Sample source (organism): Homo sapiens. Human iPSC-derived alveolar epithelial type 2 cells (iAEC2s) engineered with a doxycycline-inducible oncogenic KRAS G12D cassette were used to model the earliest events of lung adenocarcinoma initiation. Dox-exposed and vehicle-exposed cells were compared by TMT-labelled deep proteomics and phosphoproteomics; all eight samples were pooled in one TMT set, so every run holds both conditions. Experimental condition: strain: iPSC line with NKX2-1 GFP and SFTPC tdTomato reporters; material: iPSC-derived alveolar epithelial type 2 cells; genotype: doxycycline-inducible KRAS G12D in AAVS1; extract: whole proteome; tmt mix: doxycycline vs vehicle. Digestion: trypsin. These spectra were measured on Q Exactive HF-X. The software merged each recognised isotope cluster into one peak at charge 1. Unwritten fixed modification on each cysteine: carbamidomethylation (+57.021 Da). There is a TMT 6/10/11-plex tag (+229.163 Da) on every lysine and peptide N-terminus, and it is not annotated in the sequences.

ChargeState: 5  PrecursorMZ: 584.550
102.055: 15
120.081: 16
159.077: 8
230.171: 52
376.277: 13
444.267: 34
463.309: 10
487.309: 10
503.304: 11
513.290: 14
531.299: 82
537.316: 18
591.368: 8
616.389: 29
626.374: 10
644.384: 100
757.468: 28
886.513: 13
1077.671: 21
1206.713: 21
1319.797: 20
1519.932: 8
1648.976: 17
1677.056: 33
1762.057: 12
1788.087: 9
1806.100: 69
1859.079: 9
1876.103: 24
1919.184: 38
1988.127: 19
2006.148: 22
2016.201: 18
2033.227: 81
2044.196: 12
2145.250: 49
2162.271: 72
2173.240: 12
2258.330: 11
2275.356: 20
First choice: VDSLLENLEKIEKEQSK (very strong, 99%)
Mods: only the fixed ones
Explained intensity: 84%
Backbone bonds with an ion: 14 of 16
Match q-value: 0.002
Precursor neutral mass: 2917.714 Da
Stretches of unproven order: V1-D2, K13-E14
Assigned peaks: imm E at 102.055; tag ion at 230.171; y1 at 376.277; b2 at 444.267; y2 at 463.309; internal-EK at 487.309; a3 at 503.304; b3-H2O at 513.290; b3 at 531.299; y3 at 591.368; a4 at 616.389; b4-H2O at 626.374; b4 at 644.384; b5 at 757.468; b6 at 886.513; y5 at 1077.671; y6 at 1206.713; y7 at 1319.797; y8 at 1677.056; y9-H2O at 1788.087; y9 at 1806.100; y10 at 1919.184; y11-NH3 at 2016.201; y11 at 2033.227; y12-NH3 at 2145.250; y12 at 2162.271; y13-NH3 at 2258.330; y13 at 2275.356